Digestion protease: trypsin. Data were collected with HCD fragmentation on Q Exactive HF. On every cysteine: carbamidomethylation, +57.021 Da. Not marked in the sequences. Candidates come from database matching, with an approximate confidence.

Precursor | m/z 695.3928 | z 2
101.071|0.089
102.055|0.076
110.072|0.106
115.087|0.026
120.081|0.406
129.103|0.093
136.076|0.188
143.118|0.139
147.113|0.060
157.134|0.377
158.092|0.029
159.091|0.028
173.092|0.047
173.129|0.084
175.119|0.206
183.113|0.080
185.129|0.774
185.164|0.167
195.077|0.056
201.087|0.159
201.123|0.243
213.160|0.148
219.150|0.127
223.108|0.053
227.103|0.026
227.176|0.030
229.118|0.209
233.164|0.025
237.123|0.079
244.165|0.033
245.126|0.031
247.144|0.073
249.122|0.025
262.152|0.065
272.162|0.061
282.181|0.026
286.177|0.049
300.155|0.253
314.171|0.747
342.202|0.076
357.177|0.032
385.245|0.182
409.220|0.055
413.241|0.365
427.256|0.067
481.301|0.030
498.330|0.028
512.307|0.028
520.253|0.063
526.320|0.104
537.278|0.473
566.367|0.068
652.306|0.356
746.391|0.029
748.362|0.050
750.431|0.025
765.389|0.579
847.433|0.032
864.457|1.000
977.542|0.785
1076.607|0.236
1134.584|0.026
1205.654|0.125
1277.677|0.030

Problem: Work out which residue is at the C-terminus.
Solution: Arginine, R.

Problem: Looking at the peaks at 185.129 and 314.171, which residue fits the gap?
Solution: The distance between the peaks is 129.042, which fits the residue mass of glutamate (E), 129.043.

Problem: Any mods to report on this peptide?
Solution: No, there is none to report.

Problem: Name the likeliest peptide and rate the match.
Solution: LAEVIVLDQFSR (very strong)

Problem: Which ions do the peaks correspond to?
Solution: y(1) 175.12, y(2) 262.15, y(3) 409.22, y(4) 537.28, y(5) 652.31, y(6) 765.39, y(7) 864.46, y(8) 977.54, y(9) 1076.61, y(10) 1205.65, b(2) 185.13, b(3) 314.17, b(4) 413.24, b(5) 526.32, y(1)-NH3 158.09, y(2)-NH3 245.13, y(4)-NH3 520.25, y(6)-NH3 748.36, y(7)-NH3 847.43, a(2) 157.13, a(3) 286.18, a(4) 385.25, a(5) 498.33, internal AE-CO 173.09, internal VI-CO 185.16, internal AE 201.09, internal EV-CO 201.12, internal VI 213.16, internal EV 229.12, internal AEV 300.16, internal EVI 342.20, internal LDQ 357.18, immonium Q 101.07, immonium E 102.06, immonium F 120.08

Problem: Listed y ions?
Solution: y1, y2, y3, y4, y5, y6, y7, y8, y9 and y10.

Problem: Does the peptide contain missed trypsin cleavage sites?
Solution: No missed cleavages.

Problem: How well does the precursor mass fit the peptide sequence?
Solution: By calculation the m/z is 695.3905, which means an error of +3.4 ppm.

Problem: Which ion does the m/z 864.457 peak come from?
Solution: m/z: 864.457 | Ion: y(7) | Description: the last 7 residues (VLDQFSR), charge 1+